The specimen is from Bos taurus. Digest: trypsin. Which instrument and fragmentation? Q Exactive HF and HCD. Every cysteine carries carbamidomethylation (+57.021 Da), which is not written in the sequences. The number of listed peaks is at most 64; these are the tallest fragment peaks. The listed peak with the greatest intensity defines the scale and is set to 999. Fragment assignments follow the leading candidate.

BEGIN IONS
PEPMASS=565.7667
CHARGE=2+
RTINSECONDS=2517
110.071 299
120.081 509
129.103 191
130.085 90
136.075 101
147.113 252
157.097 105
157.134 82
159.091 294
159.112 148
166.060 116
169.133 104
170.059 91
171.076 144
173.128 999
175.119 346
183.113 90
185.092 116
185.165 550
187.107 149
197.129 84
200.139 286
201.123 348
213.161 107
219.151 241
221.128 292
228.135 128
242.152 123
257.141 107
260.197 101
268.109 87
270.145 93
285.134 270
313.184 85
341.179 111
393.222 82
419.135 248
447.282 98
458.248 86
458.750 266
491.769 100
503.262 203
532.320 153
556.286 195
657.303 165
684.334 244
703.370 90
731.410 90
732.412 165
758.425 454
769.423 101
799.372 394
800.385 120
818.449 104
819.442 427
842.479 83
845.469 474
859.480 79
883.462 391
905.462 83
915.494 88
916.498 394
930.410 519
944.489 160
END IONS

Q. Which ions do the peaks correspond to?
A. 175.119 -> y(1) +R | 393.222 -> y(3) +FA | 556.286 -> y(4) +Y | 799.372 -> y(6) +DQ | 930.410 -> y(7) +M | 201.123 -> b(2) +SL | 183.113 -> b(2)-H2O | 173.128 -> a(2) | 120.081 -> immonium F | 136.075 -> immonium Y

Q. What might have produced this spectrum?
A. SLMDQYFAR
Confidence in the match: 99%
Also possible: none found

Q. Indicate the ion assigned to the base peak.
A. At m/z 173.128: a(2), corresponding to the first 2 residues (SL), charge 1+, minus CO.

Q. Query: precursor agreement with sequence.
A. With a calculated m/z of 565.7686, the error comes to -3.3 ppm.

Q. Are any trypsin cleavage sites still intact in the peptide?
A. No site was missed.

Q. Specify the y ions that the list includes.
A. y1, y3, y4, y6 and y7.